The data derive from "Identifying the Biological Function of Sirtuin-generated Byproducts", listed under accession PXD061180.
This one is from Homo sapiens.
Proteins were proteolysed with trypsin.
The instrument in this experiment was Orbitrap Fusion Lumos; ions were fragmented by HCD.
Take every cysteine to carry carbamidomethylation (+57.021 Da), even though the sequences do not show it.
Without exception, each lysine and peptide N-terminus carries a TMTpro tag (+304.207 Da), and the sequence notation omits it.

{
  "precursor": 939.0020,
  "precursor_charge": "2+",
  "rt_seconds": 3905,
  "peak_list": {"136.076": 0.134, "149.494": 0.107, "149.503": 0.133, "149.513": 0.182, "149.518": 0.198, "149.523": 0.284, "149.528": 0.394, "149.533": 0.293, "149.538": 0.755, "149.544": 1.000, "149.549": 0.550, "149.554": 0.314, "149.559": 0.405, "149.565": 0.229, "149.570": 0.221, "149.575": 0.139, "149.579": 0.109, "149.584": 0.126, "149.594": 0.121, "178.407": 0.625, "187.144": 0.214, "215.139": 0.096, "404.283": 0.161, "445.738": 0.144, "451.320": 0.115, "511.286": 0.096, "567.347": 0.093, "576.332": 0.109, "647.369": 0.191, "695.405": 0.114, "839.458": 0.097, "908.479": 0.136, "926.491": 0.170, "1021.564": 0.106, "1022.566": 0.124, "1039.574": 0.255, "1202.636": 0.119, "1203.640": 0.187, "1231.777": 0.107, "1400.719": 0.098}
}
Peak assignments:
404.28 b1 +V
567.35 b2 +Y
695.41 b4 +GA
839.46 b6 +GS
926.49 b7 +S
1039.57 b8 +L
1202.64 b9 +Y
908.48 b7-H2O
1021.56 b8-H2O
136.08 Imm-Y
1022.57 b8-H2O M+1
Top hit: VYGAGSSLYGGTITIN
Posterior probability: 0.90
PTMs: only the fixed ones
Calculated monoisotopic mass: 1875.9903 Da
Precursor mass error: -0.4 ppm
Share of listed intensity explained: 17%
Backbone bonds with an ion: 7 of 15
Source protein: E3 ubiquitin-protein ligase BRE1A (RNF20, Q5VTR2)
Measured neutral mass: 1875.989 Da
Order not fixed by the main ion series: G3-A4, G5-S6, G10-N16